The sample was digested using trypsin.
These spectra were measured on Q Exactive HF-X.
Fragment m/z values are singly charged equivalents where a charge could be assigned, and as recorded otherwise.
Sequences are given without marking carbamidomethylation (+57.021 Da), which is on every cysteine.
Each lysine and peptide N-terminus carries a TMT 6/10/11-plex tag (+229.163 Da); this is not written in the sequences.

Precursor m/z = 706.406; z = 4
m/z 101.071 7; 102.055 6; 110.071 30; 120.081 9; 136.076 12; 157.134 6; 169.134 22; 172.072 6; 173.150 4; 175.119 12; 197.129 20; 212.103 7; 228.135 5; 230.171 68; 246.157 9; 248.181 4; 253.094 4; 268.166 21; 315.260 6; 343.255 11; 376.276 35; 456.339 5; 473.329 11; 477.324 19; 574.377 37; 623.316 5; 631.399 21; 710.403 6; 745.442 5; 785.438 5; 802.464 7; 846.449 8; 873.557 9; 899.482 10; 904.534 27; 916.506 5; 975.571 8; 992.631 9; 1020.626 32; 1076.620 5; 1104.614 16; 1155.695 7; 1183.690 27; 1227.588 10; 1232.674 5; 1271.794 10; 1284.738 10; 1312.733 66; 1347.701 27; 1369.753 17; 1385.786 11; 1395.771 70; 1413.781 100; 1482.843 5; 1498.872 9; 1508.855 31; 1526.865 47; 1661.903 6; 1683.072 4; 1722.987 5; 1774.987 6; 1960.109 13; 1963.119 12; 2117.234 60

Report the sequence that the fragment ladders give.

Since the precursor at m/z 706.406 has charge 4+, its neutral mass is 2821.595 Da.

The y series is read from the C-terminus and starts from water plus a proton (19.018):
y1 376.276: +357.258 = K(+229.16)
y2 477.324: +101.048 = T
y3 574.377: +97.053 = P
y4 631.399: +57.022 = G
y5 745.442: +114.043 = N
y6 802.464: +57.022 = G
y7 916.506: +114.042 = N
Going from the last y ion to the whole peptide (MH+): 1906.10 = an unassigned stretch

From the N-terminus, the b series, with one proton (1.007) as its origin:
b ion 873.557: +872.550 = an unassigned stretch
b ion 1020.626: +147.069 = F
b ion 1183.690: +163.064 = Y
b ion 1312.733: +129.043 = E
b ion 1413.781: +101.048 = T
b ion 1526.865: +113.084 = L/I
b ion 1722.987: +196.122 = a mass that would fit P + V

Joining the ladders at b 1722.987 and y 916.506: 184.12 = a mass that would fit A + L/I

Result: [872.550 Da]FYETL[196.122 Da][184.12 Da]NGNGPTK, incomplete where a mass is shown. Read L as L or I.

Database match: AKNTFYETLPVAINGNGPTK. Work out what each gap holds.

[TMT6plex]-AK[TMT6plex]NT accounts for the 872.550 gap (calc. 872.549).
PV accounts for the 196.122 gap (calc. 196.121).
AI accounts for the 184.12 gap (calc. 184.121).
Whole peptide: calculated 2821.595 Da, measured 2821.595.

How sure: confident, 99%
Identified fragments:
376.28 → y1 +K
477.32 → y2 +T
574.38 → y3 +P
631.40 → y4 +G
745.44 → y5 +N
802.46 → y6 +G
916.51 → y7 +N
873.56 → b4
1020.63 → b5 +F
1183.69 → b6 +Y
1312.73 → b7 +E
1413.78 → b8 +T
1526.87 → b9 +L
1722.99 → b11 +PV
785.44 → y6-NH3
899.48 → y7-NH3
1395.77 → b8-H2O
1508.86 → b9-H2O
992.63 → a5
1155.70 → a6
1284.74 → a7
1385.79 → a8
1498.87 → a9
169.13 → internal PV-CO
172.07 → internal NG
197.13 → internal PV
228.14 → internal IN
268.17 → internal PVA
102.06 → Imm-E
120.08 → Imm-F
136.08 → Imm-Y
230.17 → whole tag